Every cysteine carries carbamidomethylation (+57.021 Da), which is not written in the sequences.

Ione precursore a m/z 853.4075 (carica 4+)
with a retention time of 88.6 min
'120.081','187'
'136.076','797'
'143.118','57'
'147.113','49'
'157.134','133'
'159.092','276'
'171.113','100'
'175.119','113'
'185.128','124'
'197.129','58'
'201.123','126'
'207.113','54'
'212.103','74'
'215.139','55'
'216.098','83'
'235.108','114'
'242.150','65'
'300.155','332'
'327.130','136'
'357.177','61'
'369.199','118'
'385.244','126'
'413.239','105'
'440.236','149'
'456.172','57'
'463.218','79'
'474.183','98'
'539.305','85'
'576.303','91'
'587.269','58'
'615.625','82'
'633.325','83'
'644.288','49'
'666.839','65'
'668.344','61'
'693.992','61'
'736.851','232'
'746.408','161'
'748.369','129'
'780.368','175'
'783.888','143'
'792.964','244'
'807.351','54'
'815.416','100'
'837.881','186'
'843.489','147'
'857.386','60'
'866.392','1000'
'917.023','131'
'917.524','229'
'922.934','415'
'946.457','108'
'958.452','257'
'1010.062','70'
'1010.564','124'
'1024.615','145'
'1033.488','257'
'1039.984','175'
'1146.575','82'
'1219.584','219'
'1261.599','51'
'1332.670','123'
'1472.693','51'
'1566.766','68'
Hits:
1. LADIYGIETQDIYAIGDSPNDLSMFEVAGHR - 50%
2. LADLYGIETQDIYAIGDSPNDLSMFEVAGHR - 50%
Precursor neutral mass: 3409.601 Da
Assigned peaks, taking the likeliest candidate:
120.081	imm F
136.076	imm Y
143.118	internal GI-CO
157.134	a2
171.113	internal GI
175.119	y1
185.128	b2
201.123	internal LS
207.113	internal YA-CO
212.103	internal PN
235.108	internal YA
242.150	internal AIG
300.155	b3
327.130	internal PND
357.177	internal QDI
369.199	y3
385.244	a4
413.239	b4
440.236	y4
463.218	internal ADIY
474.183	internal ETQD
539.305	y5
576.303	b5
615.625	y17^3
633.325	b6
668.344	y6
736.851	y13^2
746.408	b7
780.368	y14^2
815.416	y7
837.881	y15^2
857.386	y16-H2O^2
866.392	y16^2
922.934	y17^2
946.457	y8
958.452	y18^2
1033.488	y9
1039.984	y19^2
1146.575	y10
1219.584	b11
1261.599	y11
1332.670	b12
1472.693	y13
1566.766	b14

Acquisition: The origin of the sample is Bacillus subtilis subsp. subtilis str. 168. Recorded for this sample: strain: 168; material: cell debris (insoluble fraction); treatment: in-cell crosslinking with DSSO; fraction: SCX 1, SEC 6. Digest: trypsin. The instrument in this experiment was Q Exactive HF.